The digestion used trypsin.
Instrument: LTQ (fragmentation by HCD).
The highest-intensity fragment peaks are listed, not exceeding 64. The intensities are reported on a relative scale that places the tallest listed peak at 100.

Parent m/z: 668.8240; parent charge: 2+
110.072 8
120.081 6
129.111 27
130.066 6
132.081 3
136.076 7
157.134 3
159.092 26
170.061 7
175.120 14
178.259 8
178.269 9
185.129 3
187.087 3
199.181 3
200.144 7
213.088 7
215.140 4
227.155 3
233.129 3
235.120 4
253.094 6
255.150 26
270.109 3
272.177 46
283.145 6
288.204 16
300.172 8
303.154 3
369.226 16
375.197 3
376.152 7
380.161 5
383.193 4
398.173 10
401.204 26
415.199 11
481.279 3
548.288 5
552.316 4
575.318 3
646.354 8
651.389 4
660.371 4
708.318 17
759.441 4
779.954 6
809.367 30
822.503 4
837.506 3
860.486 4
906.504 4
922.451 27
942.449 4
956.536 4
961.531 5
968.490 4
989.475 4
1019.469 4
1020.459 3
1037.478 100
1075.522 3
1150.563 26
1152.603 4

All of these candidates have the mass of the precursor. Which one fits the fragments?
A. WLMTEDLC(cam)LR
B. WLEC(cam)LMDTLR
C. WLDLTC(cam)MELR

Answer: C, WLDLTC(cam)MELR.

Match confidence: firm, 99%
Peaks accounted for: {"175.12": "y1+", "288.20": "y2+", "548.29": "y4+", "708.32": "y5+", "809.37": "y6+", "922.45": "y7+", "1037.48": "y8+", "1150.56": "y9+", "300.17": "b2+", "415.20": "b3+", "1019.47": "y8-H2O+", "1020.46": "y8-NH3+", "272.18": "a2+", "215.14": "int. LT", "159.09": "W immonium"}